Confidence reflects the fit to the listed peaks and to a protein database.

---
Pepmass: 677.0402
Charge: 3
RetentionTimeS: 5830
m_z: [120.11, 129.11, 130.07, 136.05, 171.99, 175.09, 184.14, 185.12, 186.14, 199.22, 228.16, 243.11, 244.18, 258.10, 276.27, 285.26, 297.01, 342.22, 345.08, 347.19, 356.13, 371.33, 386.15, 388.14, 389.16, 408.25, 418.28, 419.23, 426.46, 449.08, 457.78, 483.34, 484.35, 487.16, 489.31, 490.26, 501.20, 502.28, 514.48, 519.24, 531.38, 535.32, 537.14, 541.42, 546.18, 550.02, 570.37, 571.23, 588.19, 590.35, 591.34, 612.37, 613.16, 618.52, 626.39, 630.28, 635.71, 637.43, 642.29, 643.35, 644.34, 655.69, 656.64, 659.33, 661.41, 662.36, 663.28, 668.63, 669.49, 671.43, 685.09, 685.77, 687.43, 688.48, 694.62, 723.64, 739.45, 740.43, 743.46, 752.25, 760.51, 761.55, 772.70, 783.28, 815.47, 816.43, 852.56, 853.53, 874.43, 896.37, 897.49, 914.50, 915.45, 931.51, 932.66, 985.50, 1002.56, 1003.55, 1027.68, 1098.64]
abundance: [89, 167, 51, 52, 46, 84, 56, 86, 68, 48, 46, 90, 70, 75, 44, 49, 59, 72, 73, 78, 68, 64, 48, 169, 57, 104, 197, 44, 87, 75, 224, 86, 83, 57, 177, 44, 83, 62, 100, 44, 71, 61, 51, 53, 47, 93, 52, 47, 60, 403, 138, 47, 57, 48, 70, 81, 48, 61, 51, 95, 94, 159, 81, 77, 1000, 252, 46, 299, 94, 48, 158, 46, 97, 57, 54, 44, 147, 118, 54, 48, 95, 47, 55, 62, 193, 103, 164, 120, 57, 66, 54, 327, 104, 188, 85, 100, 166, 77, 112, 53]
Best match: [Carbamyl]-KLSDTVQVIAGNVATAAATR
Estimated confidence: low, 55%
Precursor neutral mass: 2028.099 Da
What each peak is:
661.41  y7+
590.35  y6+
914.50  b8+
662.36  y7+ iso1
418.28  y4+
815.47  b7+
931.51  y10+
489.31  y5+
1002.56  y11+
685.09  b13++
591.34  y6+ iso1
1027.68  b9+
408.25  b7++
915.45  b8+ iso1
816.43  b7+ iso1
514.48  b9++
985.50  y11-NH3+
687.43  b6+
760.51  y8+
643.35  y7-H2O+
550.02  b10++
932.66  y10+ iso1
175.09  y1+
347.19  y3+
1003.55  y11+ iso1
874.43  y9+
688.48  b6+ iso1
743.46  y8-NH3+
1098.64  b10+
285.26  b2+
761.55  y8+ iso1
276.27  y2+
490.26  y5+ iso1
419.23  y4+ iso1

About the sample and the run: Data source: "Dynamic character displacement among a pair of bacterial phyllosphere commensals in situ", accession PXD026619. Organisms in this study: Rhizobium sp. Leaf68 and Sphingomonas sp. Leaf257. Proteins were cut into peptides with trypsin. Fragmentation by HCD; spectra measured on Orbitrap Fusion. MS2 resolution: low (0.5 m/z tolerance).